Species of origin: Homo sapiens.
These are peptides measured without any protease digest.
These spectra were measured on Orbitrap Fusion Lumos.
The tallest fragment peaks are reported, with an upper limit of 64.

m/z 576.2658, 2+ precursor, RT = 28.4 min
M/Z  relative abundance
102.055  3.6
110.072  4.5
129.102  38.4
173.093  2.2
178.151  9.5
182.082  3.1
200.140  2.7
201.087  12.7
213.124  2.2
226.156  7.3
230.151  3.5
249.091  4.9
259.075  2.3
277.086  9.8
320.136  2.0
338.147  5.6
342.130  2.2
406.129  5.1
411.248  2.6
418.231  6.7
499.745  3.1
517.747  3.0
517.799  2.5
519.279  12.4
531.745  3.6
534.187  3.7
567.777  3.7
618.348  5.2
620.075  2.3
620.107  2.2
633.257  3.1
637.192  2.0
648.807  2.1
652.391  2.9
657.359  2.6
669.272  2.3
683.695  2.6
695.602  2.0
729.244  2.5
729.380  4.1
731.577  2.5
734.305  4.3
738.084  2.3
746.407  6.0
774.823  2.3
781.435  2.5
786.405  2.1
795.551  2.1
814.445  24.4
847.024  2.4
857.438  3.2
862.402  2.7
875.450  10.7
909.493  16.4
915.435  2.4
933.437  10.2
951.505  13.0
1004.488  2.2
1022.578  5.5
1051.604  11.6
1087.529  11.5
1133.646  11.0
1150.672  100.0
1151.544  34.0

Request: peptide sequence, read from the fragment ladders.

The precursor ion (m/z 576.2658, charge 2+) has a neutral mass of 1150.517 Da.

For the y series, read from the C-terminus and start from water plus a proton (19.018):
y ion 418.231: +399.213 = a gap, left open
y ion 519.279: +101.048 = T
y ion 618.348: +99.069 = V
y ion 746.407: +128.059 = Q
y ion 875.450: +129.043 = E
y ion 1004.488: +129.038 = E
Final y -> MH+: 147.04 = M(+15.99)

b ladder as read from the N-terminus, with a proton (1.007) as the base:
b2 277.086: +276.079 = maybe E + M(+15.99); order not shown
b3 406.129: +129.043 = E
b4 534.187: +128.058 = Q
b5 633.257: +99.070 = V
b6 734.305: +101.048 = T
b7 862.402: +128.097 = K
b8 933.437: +71.035 = A
How far from the last b ion to MH+ minus water? 200.08 = maybe A + E, or C + P; order not shown

Result: M[+15.9949]EEQVTKA[gap 200.08], incomplete where a mass is shown.

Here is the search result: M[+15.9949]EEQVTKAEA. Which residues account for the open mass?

EA accounts for the 200.08 gap (calc. 200.080).
Total: 1150.518 Da calculated, 1150.517 Da from the precursor.

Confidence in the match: firm, 99%
Annotation:
- y4, 418.231
- y5, 519.279
- y6, 618.348
- y7, 746.407
- y8, 875.450
- y9, 1004.488
- b2, 277.086
- b3, 406.129
- b4, 534.187
- b5, 633.257
- b6, 734.305
- b7, 862.402
- b8, 933.437
- b9++, 531.745
- y2-H2O, 201.087
- y7-NH3, 729.380
- y8-H2O, 857.438
- b2-H2O, 259.075
- b3-CH4SO, 342.130
- b8-H2O, 915.435
- a2, 249.091
- Imm-E, 102.055